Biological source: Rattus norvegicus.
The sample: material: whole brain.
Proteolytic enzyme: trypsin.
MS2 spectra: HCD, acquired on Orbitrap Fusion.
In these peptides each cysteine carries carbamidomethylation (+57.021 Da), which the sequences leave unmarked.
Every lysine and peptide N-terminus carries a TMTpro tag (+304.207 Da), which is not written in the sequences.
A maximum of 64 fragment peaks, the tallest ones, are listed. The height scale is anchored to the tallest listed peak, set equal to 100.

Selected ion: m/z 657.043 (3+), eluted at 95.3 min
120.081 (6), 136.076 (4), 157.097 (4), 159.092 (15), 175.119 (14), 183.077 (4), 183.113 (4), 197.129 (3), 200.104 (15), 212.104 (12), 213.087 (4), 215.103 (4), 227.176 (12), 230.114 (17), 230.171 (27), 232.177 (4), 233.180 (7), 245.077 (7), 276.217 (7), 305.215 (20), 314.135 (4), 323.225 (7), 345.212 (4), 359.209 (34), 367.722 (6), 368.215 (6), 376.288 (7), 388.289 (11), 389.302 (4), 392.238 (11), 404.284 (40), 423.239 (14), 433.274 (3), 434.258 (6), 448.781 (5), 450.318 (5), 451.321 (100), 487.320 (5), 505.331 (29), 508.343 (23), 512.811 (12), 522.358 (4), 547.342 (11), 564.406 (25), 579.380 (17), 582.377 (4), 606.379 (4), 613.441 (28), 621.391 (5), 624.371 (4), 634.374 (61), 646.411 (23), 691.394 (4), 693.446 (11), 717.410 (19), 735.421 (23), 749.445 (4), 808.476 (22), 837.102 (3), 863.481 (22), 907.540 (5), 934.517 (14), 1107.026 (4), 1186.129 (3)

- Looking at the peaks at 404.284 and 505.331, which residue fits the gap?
  A difference of 101.047 is observed; it matches threonine (T), residue mass 101.048.

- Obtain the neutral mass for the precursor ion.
  A neutral mass of 1968.107 Da follows from (m/z − 1.00728) × 3.

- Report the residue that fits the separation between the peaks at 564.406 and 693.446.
  The gap comes to 129.040. The residue that fits is glutamate (E), residue mass 129.043.

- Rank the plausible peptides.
    VTETQAQVDELK: 99%

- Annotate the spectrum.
  200.104: int(QA) | 212.104: int(TQ-H2O) | 215.103: int(VD) | 230.114: int(TQ) | 245.077: int(DE) | 305.215: intact tag | 376.288: a1 | 404.284: b1 | 451.321: y1 | 487.320: b2-H2O | 505.331: b2 | 564.406: y2 | 606.379: a3 | 634.374: b3 | 693.446: y3 | 717.410: b4-H2O | 735.421: b4 | 808.476: y4 | 863.481: b5 | 907.540: y5 | 934.517: b6

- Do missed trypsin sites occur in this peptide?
  None.